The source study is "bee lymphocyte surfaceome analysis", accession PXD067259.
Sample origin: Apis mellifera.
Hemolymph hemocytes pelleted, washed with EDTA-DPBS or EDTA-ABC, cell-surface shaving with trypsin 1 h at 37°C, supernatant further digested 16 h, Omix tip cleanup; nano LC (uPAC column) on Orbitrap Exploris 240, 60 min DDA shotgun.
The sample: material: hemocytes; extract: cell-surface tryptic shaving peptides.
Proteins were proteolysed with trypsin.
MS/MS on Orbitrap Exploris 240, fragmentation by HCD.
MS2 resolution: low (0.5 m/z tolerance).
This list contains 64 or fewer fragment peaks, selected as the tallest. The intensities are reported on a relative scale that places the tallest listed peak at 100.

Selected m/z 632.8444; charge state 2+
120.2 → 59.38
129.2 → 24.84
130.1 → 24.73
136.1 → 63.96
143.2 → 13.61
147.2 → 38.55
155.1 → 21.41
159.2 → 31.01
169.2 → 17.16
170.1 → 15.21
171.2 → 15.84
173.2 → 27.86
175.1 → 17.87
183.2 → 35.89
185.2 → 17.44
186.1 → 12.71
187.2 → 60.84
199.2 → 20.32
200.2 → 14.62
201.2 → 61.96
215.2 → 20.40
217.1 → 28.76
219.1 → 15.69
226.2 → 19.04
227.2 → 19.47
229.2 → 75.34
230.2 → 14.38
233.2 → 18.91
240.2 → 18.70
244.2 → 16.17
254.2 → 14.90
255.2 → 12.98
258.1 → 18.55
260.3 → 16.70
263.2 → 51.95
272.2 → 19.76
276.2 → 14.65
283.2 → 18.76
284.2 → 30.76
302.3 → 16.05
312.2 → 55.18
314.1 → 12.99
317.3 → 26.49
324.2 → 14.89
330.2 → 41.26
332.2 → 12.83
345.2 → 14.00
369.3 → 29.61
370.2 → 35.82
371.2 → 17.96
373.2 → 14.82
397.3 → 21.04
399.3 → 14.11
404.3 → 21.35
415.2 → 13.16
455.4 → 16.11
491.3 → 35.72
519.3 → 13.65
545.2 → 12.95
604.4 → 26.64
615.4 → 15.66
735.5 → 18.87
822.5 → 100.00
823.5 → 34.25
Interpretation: LDTISMLSSGIK
Confidence in the match: secure, 99%
PTMs: none | Molecular formula: C54H97N13O19S | Calculated monoisotopic mass: 1263.6744 Da | Explained intensity: 36% | Cleavages seen: 10 of 11 | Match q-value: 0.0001 | Protein match: polyribonucleotide nucleotidyltransferase (LOC413542, A0A7M7GWU4) | Location: 404-415 | Measured neutral mass: 1263.674 Da | Order not fixed by the main ion series: L1-D2
Fragment assignments: 147.2 (y1 +K), 260.3 (y2 +I), 317.3 (y3 +G), 404.3 (y4 +S), 491.3 (y5 +S), 604.4 (y6 +L), 735.5 (y7 +M), 822.5 (y8 +S), 229.2 (b2 +LD), 330.2 (b3 +T), 129.2 (y1-H2O), 312.2 (b3-H2O), 201.2 (a2), 302.3 (a3), 415.2 (a4), 823.5 (y8+i)